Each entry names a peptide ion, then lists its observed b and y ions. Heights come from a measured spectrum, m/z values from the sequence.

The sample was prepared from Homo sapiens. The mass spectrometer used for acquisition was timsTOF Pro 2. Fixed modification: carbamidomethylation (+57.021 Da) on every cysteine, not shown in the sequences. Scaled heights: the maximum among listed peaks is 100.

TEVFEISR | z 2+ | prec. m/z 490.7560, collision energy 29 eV
m/z 330.166 (47) (b3)
m/z 375.235 (58) (y3)
m/z 504.278 (33) (y4)
m/z 651.346 (100) (y5)
m/z 750.414 (74) (y6)
m/z 879.457 (27) (y7)

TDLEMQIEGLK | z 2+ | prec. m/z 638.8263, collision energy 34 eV
m/z 217.082 (3) (b2)
m/z 260.197 (2) (y2)
m/z 317.218 (12) (y3)
m/z 330.166 (13) (b3)
m/z 446.261 (22) (y4)
m/z 459.209 (16) (b4)
m/z 559.345 (23) (y5)
m/z 590.249 (1) (b5)
m/z 687.404 (27) (y6)
m/z 718.308 (3) (b6)
m/z 818.444 (100) (y7)
m/z 831.392 (1) (b7)
m/z 947.487 (55) (y8)
m/z 960.434 (2) (b8)
m/z 1017.456 (1) (b9)
m/z 1060.571 (13) (y9)
m/z 1130.540 (1) (b10)
m/z 1175.598 (7) (y10)

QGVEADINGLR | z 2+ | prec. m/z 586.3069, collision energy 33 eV
m/z 285.156 (19) (b3)
m/z 345.224 (21) (y3)
m/z 414.198 (25) (b4)
m/z 459.267 (58) (y4)
m/z 485.235 (17) (b5)
m/z 572.352 (98) (y5)
m/z 600.262 (25) (b6)
m/z 687.378 (47) (y6)
m/z 713.346 (15) (b7)
m/z 758.416 (98) (y7)
m/z 827.389 (10) (b8)
m/z 884.411 (16) (b9)
m/z 887.458 (100) (y8)
m/z 986.527 (45) (y9)
m/z 997.495 (16) (b10)
m/z 1043.548 (13) (y10)

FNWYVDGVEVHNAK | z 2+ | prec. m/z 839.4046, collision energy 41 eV
m/z 262.119 (50) (b2)
m/z 332.193 (48) (y3)
m/z 448.198 (100) (b3)
m/z 469.252 (47) (y4)
m/z 568.320 (75) (y5)
m/z 611.261 (80) (b4)
m/z 697.363 (30) (y6)
m/z 710.330 (53) (b5)
m/z 796.431 (44) (y7)
m/z 825.357 (33) (b6)
m/z 853.453 (51) (y8)
m/z 968.480 (96) (y9)
m/z 981.446 (43) (b8)
m/z 1067.548 (80) (y10)
m/z 1110.489 (18) (b9)
m/z 1230.611 (48) (y11)
m/z 1346.616 (30) (b11)
m/z 1416.691 (34) (y12)
m/z 1460.659 (32) (b12)

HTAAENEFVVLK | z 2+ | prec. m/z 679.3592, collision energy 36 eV
m/z 239.114 (39) (b2)
m/z 260.197 (34) (y2)
m/z 310.151 (52) (b3)
m/z 359.265 (100) (y3)
m/z 381.188 (43) (b4)
m/z 458.334 (67) (y4)
m/z 510.231 (54) (b5)
m/z 605.402 (45) (y5)
m/z 624.274 (48) (b6)
m/z 734.445 (42) (y6)
m/z 753.316 (48) (b7)
m/z 848.488 (45) (y7)
m/z 900.385 (44) (b8)
m/z 977.530 (61) (y8)
m/z 999.453 (18) (b9)
m/z 1048.567 (47) (y9)
m/z 1098.521 (64) (b10)
m/z 1119.604 (49) (y10)
m/z 1211.605 (40) (b11)
m/z 1220.652 (78) (y11)

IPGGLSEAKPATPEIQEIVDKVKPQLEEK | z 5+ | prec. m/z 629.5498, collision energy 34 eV
m/z 276.155 (34) (y2)
m/z 325.187 (30) (b4)
m/z 372.200 (26) (y6++)
m/z 405.198 (16) (y3)
m/z 436.248 (30) (y7++)
m/z 438.271 (22) (b5)
m/z 518.282 (24) (y4)
m/z 525.303 (22) (b6)
m/z 549.830 (41) (y9++)
m/z 561.811 (41) (b12++)
m/z 607.343 (33) (y10++)
m/z 610.338 (20) (b13++)
m/z 646.341 (20) (y5)
m/z 654.346 (24) (b7)
m/z 656.877 (43) (y11++)
m/z 674.859 (63) (b14++)
m/z 713.419 (51) (y12++)
m/z 725.383 (29) (b8)
m/z 731.401 (23) (b15++)
m/z 743.393 (69) (y6)
m/z 777.940 (59) (y13++)
m/z 795.430 (14) (b16++)
m/z 841.970 (53) (y14++)
m/z 853.478 (34) (b9)
m/z 871.488 (100) (y7)
m/z 898.512 (35) (y15++)
m/z 916.494 (46) (b18++)
m/z 963.033 (31) (y16++)
m/z 970.557 (20) (y8)
m/z 1011.560 (55) (y17++)
m/z 1021.568 (18) (b11)
m/z 1023.541 (4) (b20++)
m/z 1062.083 (24) (y18++)
m/z 1097.602 (16) (y19++)
m/z 1098.652 (15) (y9)
m/z 1122.615 (35) (b12)
m/z 1146.128 (12) (y20++)
m/z 1210.176 (22) (y21++)
m/z 1213.679 (4) (y10)
m/z 1312.747 (8) (y11)
m/z 1313.726 (8) (b25++)

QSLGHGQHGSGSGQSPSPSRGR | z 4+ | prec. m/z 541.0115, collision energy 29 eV
m/z 286.667 (42) (y5++)
m/z 378.709 (29) (y7++)
m/z 422.225 (45) (y8++)
m/z 475.274 (31) (y4)
m/z 495.231 (5) (b10++)
m/z 514.765 (100) (y10++)
m/z 523.262 (25) (b5)
m/z 523.742 (20) (b11++)
m/z 558.281 (42) (y11++)
m/z 572.326 (26) (y5)
m/z 580.284 (40) (b6)
m/z 586.792 (33) (y12++)
m/z 595.768 (18) (b13++)
m/z 630.308 (67) (y13++)
m/z 658.819 (88) (y14++)
m/z 659.358 (13) (y6)
m/z 659.798 (14) (b14++)
m/z 703.314 (9) (b15++)
m/z 708.342 (5) (b7)
m/z 727.348 (61) (y15++)
m/z 756.411 (20) (y7)
m/z 791.377 (50) (y16++)
m/z 819.888 (50) (y17++)
m/z 843.443 (16) (y8)

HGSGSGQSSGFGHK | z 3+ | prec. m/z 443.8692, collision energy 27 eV
m/z 339.141 (43) (b4)
m/z 341.193 (39) (y3)
m/z 426.173 (89) (b5)
m/z 483.195 (65) (b6)
m/z 488.262 (38) (y4)
m/z 495.207 (32) (b11++)
m/z 545.283 (100) (y5)
m/z 568.260 (37) (y12++)
m/z 592.247 (9) (b13++)
m/z 611.253 (58) (b7)
m/z 632.315 (66) (y6)
m/z 698.285 (78) (b8)
m/z 719.347 (37) (y7)
m/z 842.339 (45) (b10)
m/z 847.406 (46) (y8)

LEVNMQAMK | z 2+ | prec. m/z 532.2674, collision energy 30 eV
m/z 243.134 (41) (b2)
m/z 342.202 (50) (b3)
m/z 349.190 (25) (y3)
m/z 456.245 (36) (b4)
m/z 477.249 (28) (y4)
m/z 608.289 (26) (y5)
m/z 715.344 (33) (b6)
m/z 722.332 (33) (y6)
m/z 786.381 (23) (b7)
m/z 821.401 (100) (y7)
m/z 917.422 (31) (b8)
m/z 950.443 (32) (y8)

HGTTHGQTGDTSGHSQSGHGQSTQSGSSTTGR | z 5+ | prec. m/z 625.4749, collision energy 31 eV
m/z 296.135 (64) (b3)
m/z 304.654 (60) (y6++)
m/z 397.183 (77) (b4)
m/z 434.236 (62) (y4)
m/z 521.268 (40) (y5)
m/z 534.242 (100) (b5)
m/z 547.237 (69) (b11++)
m/z 590.753 (77) (b12++)
m/z 608.300 (69) (y6)
m/z 619.263 (78) (b13++)
m/z 627.289 (74) (y13++)
m/z 665.321 (58) (y7)
m/z 687.793 (65) (b14++)
m/z 752.353 (45) (y8)
m/z 880.412 (57) (y9)
m/z 981.460 (24) (y10)
m/z 1068.492 (53) (y11)

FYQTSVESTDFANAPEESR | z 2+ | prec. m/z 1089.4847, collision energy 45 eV
m/z 391.194 (36) (y3)
m/z 439.198 (76) (b3)
m/z 540.245 (52) (b4)
m/z 617.289 (100) (y5)
m/z 627.277 (91) (b5)
m/z 688.326 (29) (y6)
m/z 726.346 (33) (b6)
m/z 802.369 (53) (y7)
m/z 855.388 (43) (b7)
m/z 873.406 (46) (y8)
m/z 942.420 (27) (b8)
m/z 1020.474 (49) (y9)
m/z 1043.468 (22) (b9)
m/z 1135.501 (68) (y10)
m/z 1236.549 (50) (y11)
m/z 1323.581 (48) (y12)
m/z 1376.600 (10) (b12)
m/z 1452.624 (43) (y13)
m/z 1561.681 (27) (b14)

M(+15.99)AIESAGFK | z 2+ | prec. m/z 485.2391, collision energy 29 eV
m/z 332.164 (38) (b3)
m/z 351.203 (75) (y3)
m/z 422.240 (60) (y4)
m/z 509.272 (37) (y5)
m/z 548.238 (35) (b5)
m/z 638.314 (77) (y6)
m/z 676.297 (52) (b7)
m/z 751.398 (100) (y7)
m/z 822.436 (19) (y8)

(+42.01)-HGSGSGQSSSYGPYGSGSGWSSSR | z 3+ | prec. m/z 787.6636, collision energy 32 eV
m/z 349.183 (28) (y3)
m/z 414.168 (15) (b9++)
m/z 436.215 (39) (y4)
m/z 484.215 (13) (y10++)
m/z 565.747 (36) (y11++)
m/z 567.726 (45) (b12++)
m/z 614.273 (100) (y12++)
m/z 616.252 (29) (b13++)
m/z 622.294 (29) (y5)
m/z 679.316 (17) (y6)
m/z 697.784 (21) (b14++)
m/z 726.295 (19) (b15++)
m/z 740.296 (21) (b8)
m/z 766.348 (20) (y7)
m/z 769.811 (25) (b16++)
m/z 798.321 (23) (b17++)
m/z 823.369 (34) (y8)
m/z 841.838 (14) (b18++)
m/z 910.401 (27) (y9)
m/z 963.388 (37) (b20++)
m/z 967.423 (34) (y10)
m/z 1062.946 (42) (y22++)
m/z 1130.486 (20) (y11)
m/z 1134.445 (29) (b12)
m/z 1227.539 (20) (y12)
m/z 1231.497 (14) (b13)
m/z 1394.561 (8) (b14)
m/z 1451.582 (9) (b15)